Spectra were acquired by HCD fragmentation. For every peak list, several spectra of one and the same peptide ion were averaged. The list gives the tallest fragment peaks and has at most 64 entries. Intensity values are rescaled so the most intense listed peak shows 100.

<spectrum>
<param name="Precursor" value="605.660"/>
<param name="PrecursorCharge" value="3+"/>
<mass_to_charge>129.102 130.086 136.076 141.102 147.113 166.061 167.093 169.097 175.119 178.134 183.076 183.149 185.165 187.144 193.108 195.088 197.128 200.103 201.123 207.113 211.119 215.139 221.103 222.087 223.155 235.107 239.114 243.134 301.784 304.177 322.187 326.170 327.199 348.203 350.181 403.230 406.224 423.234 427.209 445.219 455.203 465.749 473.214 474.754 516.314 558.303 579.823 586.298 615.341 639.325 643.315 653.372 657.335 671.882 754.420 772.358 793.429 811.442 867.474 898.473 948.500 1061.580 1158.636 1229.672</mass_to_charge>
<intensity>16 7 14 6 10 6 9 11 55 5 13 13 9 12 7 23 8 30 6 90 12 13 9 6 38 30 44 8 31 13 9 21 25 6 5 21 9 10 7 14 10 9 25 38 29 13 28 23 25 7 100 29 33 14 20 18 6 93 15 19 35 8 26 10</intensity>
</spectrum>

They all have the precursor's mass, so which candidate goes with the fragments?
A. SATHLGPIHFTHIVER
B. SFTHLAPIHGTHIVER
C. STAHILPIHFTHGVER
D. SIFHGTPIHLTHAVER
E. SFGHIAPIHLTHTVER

Result: B, SFTHLAPIHGTHIVER. Matches among the b and y ions: 7 for A, 19 for B, 3 for C, 6 for D and 3 for E.

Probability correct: 99%
Fragment annotation:
- int. AP-CO, 141.102
- int. HG-CO, 167.093
- int. AP, 169.097
- y(1), 175.119
- int. HG, 195.088
- a(2), 207.113
- int. TH-CO, 211.119
- int. TH-H2O, 221.103
- b(2), 235.107
- int. TH, 239.114
- int. HLA, 322.187
- int. PIH, 348.203
- y(3), 403.230
- y(7)++, 406.224
- int. THLA, 423.234
- a(4), 445.219
- b(4)-H2O, 455.203
- y(8)-H2O++, 465.749
- b(4), 473.214
- y(8)++, 474.754
- y(4), 516.314
- a(5), 558.303
- y(10)++, 579.823
- b(5), 586.298
- y(11)++, 615.341
- b(6)-H2O, 639.325
- y(5), 653.372
- b(6), 657.335
- y(12)++, 671.882
- y(6), 754.420
- y(7)-H2O, 793.429
- y(7), 811.442
- b(8), 867.474
- y(8), 948.500
- y(10), 1158.636
- y(11), 1229.672